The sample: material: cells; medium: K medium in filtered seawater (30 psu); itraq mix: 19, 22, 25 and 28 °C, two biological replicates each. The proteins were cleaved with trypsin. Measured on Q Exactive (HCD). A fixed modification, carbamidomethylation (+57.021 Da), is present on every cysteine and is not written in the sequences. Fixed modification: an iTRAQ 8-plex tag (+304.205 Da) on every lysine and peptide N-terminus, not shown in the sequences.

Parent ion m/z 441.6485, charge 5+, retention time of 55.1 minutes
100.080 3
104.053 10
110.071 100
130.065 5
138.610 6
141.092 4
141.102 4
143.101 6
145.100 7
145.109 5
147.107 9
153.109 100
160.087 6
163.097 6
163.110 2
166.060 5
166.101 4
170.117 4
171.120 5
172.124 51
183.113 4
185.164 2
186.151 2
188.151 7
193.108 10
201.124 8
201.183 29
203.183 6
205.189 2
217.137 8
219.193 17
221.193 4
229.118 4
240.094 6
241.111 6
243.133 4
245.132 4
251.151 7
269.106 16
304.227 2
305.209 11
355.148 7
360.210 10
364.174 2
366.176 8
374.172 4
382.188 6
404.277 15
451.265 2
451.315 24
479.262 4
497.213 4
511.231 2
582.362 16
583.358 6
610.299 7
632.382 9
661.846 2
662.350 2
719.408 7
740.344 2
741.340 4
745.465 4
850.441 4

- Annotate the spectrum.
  {"104.053": "immonium M", "110.071": "immonium H", "305.209": "tag ion", "360.210": "y3++", "366.176": "internal DLH", "374.172": "internal MIE", "382.188": "internal LHM", "404.277": "b1+", "451.315": "y1+", "497.213": "internal DLHM", "511.231": "internal HMIE", "582.362": "y2+", "632.382": "b3+", "661.846": "y8++", "662.350": "y8++ iso1", "719.408": "y3+", "745.465": "b4+", "850.441": "y4+"}

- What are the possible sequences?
  VLDLHMIEVMHMK
Confidence: 99%

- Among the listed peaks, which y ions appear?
  y1, y2, y3, y4 and y8.

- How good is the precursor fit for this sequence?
  The deviation from the calculated m/z of 441.6501 is -3.6 ppm.

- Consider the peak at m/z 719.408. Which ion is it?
  m/z 719.408 corresponds to y3+, i.e. the last 3 residues (HMK), charge 1+.

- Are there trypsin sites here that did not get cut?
  The peptide contains none.